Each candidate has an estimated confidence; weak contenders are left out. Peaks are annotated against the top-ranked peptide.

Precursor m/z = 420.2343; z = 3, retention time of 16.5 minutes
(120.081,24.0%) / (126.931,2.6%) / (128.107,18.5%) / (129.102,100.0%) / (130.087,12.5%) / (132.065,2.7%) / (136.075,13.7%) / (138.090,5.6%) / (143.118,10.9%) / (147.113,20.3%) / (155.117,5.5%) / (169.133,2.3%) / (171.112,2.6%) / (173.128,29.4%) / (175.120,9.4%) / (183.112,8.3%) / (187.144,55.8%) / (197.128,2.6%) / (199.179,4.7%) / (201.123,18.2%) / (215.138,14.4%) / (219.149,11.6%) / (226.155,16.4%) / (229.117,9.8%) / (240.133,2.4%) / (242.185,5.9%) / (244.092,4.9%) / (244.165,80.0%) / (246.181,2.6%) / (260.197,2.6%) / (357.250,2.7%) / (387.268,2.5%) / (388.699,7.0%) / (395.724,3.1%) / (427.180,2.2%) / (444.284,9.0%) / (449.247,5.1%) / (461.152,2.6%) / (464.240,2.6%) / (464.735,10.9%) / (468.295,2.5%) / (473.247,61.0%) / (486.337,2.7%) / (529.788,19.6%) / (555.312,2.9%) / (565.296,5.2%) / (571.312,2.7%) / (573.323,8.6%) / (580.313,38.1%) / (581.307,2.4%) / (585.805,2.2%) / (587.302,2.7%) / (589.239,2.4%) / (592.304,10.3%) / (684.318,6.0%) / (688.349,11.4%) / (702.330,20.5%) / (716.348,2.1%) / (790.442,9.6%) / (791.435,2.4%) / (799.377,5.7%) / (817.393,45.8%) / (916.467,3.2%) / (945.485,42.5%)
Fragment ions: y1 at 147.113 | y2 at 244.165 | y3 at 357.250 | y4 at 444.284 | y5 at 573.323 | y6 at 688.349 | y7 at 817.393 | y8 at 945.485 | y8 2+ at 473.247 | y9 2+ at 529.788 | b2 at 201.123 | y1-H2O at 129.102 | y1-NH3 at 130.087 | y2-H2O at 226.155 | y5-H2O at 555.312 | y7-H2O at 799.377 | y8-H2O 2+ at 464.240 | y8-NH3 2+ at 464.735 | b2-H2O at 183.112 | a2 at 173.128 | internal IK at 242.185 | internal EDES at 461.152
Assignment: ISIKEDESLPK
Assignment confidence: 99%
Chemical formula: C55H95N13O20
Precursor mass error: -0.4 ppm
Explained intensity: 60%
Backbone bonds with an ion: 9 of 10
Order not shown by the fragments: I1-S2

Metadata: The peptides come from proteins digested with trypsin. Ions fragmented via HCD.